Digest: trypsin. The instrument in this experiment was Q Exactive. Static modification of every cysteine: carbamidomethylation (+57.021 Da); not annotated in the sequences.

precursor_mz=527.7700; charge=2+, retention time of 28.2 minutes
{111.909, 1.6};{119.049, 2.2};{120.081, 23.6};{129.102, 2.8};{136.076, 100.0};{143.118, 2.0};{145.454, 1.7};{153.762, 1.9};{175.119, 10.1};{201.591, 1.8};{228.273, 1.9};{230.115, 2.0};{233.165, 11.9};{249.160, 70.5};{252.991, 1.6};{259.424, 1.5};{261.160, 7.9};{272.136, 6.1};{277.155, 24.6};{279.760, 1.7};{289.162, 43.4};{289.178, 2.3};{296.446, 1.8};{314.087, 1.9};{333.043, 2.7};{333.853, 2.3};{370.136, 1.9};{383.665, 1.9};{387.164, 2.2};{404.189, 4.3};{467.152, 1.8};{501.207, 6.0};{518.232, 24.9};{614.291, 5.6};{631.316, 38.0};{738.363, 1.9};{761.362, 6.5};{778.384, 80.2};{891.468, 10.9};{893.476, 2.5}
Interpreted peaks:
175.119 y1 +R
289.162 y2 +N
404.189 y3 +D
518.232 y4 +N
631.316 y5 +L
778.384 y6 +F
891.468 y7 +L
277.155 b2 +YL
272.136 y2-NH3
387.164 y3-NH3
501.207 y4-NH3
614.291 y5-NH3
761.362 y6-NH3
249.160 a2
233.165 internal LF-CO
261.160 internal LF
120.081 immonium F
136.076 immonium Y
Suggested sequence: YLFLNDNR (near certain)
PTMs: none | Molecular formula: C48H71N13O14 | Monoisotopic mass: 1053.5243 Da | Error: +1.0 ppm | Intensity explained: 92% | Bond coverage: 7 of 7 | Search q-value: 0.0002 | Neutral mass: 1053.525 Da | Order not shown by the fragments: none